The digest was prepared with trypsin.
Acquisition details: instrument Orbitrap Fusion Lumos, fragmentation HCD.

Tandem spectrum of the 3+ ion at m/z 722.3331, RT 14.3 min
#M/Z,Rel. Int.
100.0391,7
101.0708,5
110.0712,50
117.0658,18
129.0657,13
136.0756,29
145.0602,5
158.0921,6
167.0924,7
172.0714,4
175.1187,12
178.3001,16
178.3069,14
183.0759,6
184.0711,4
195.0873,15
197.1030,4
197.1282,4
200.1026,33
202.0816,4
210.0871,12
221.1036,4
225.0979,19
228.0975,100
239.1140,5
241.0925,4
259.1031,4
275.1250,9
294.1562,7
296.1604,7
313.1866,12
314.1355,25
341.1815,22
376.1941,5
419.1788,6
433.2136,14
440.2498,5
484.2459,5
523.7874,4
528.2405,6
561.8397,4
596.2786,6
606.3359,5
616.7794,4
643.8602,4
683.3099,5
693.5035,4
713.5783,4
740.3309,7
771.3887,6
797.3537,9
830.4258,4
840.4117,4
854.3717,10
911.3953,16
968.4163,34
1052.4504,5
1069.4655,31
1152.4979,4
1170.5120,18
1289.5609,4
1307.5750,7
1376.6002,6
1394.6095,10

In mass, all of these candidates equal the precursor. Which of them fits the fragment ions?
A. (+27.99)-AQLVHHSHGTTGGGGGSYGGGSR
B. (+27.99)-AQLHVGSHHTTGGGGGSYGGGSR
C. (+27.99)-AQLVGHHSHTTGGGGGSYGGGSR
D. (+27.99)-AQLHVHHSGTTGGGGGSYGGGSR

C

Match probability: 0.85
Peak labels: b1 (100.0391); Q immonium (101.0708); H immonium (110.0712); GS-CO internal (117.0658); Y immonium (136.0756); GS internal (145.0602); y1-NH3 (158.0921); GH-CO internal (167.0924); GGG internal (172.0714); y1 (175.1187); GGS-H2O internal (184.0711); GH internal (195.0873); HS-CO internal (197.1030); a2 (200.1026); GGS internal (202.0816); b2-H2O (210.0871); HT-H2O internal (221.1036); HS internal (225.0979); b2 (228.0975); HT internal (239.1140); GGGS internal (259.1031); HH internal (275.1250); VGH internal (294.1562); a3 (313.1866); b3 (341.1815); y4 (376.1941); y10-NH3^2 (419.1788); y5 (433.2136); b4 (440.2498); y6 (596.2786); y7 (683.3099); y8 (740.3309); b7 (771.3887); y9 (797.3537); b8-H2O (840.4117); y10 (854.3717); y11 (911.3953); y12 (968.4163); y13 (1069.4655); y14-H2O (1152.4979); y14 (1170.5120); y15-H2O (1289.5609); y15 (1307.5750); y16-H2O (1376.6002); y16 (1394.6095)